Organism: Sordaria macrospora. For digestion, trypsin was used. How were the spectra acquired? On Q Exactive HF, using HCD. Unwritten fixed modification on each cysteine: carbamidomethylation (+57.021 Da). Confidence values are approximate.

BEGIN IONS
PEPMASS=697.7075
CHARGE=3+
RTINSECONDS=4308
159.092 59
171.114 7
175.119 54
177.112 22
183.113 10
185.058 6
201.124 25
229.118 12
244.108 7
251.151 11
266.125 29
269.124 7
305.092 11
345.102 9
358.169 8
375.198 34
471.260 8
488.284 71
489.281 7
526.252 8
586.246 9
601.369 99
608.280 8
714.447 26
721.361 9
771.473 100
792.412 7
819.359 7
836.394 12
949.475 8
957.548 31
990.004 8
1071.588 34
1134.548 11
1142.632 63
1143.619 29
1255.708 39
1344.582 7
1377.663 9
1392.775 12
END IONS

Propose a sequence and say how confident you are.
IDDNLGAHLANWGIILAER [near certain, 99%]

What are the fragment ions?
y1 175.119, y3 375.198, y4 488.284, y5 601.369, y6 714.447, y7 771.473, y8 957.548, y9 1071.588, y10 1142.632, y11 1255.708, y12 1392.775, b2 229.118, b8 836.394, b9 949.475, b11 1134.548, b13 1377.663, y3-17 358.169, y4-17 471.260, b8-17 819.359, a2 201.124, LG internal 171.114, WG internal 244.108, HL internal 251.151, GAH internal 266.125, DDN internal 345.102, imm(W) 159.092

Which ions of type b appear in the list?
b2, b8, b9, b11 and b13.

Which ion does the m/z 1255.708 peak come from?
Ion: y11. m/z: 1255.708. Corresponds to the last 11 residues (LANWGIILAER), charge 1+.

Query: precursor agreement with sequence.
The computed m/z is 697.7042; the error is therefore +4.7 ppm.

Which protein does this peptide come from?
Ubiquitin carboxyl-terminal hydrolase (SMACR_09023, A0A8S8ZXH7), residues 245 to 263.